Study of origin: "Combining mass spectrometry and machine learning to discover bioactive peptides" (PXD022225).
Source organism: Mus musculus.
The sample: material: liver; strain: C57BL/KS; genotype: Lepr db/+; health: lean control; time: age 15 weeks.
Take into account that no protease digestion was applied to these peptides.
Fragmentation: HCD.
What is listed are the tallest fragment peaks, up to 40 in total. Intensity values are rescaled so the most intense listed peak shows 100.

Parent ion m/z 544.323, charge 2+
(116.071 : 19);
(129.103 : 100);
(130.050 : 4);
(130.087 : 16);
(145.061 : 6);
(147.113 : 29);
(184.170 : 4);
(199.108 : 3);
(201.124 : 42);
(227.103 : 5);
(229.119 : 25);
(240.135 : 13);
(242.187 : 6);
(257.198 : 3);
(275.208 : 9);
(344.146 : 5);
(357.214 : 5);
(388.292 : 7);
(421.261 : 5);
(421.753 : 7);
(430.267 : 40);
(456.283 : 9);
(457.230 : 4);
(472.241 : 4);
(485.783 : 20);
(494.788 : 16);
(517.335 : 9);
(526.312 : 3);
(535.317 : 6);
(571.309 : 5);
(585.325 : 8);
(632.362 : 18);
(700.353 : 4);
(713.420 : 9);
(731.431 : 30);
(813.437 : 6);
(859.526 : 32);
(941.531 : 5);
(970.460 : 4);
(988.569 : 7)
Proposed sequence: VEKVDELKK
Conf.: secure, 99%
Chemical formula: C48H86N12O16 | Monoisotopic mass: 1086.6285 Da | Explained intensity: 87%
Explained peaks:
147.11	y1
275.21	y2
388.29	y3
517.34	y4
632.36	y5
731.43	y6
859.53	y7
430.27	y7^2
988.57	y8
494.79	y8^2
229.12	b2
357.21	b3
456.28	b4
571.31	b5
700.35	b6
813.44	b7
941.53	b8
129.10	y1-H2O
130.09	y1-NH3
257.20	y2-H2O
713.42	y6-H2O
421.26	y7-H2O^2
421.75	y7-NH3^2
485.78	y8-H2O^2
201.12	a2
535.32	precursor-H2O^2
242.19	int LK
344.15	int VDE
457.23	int VDEL
472.24	int EKVD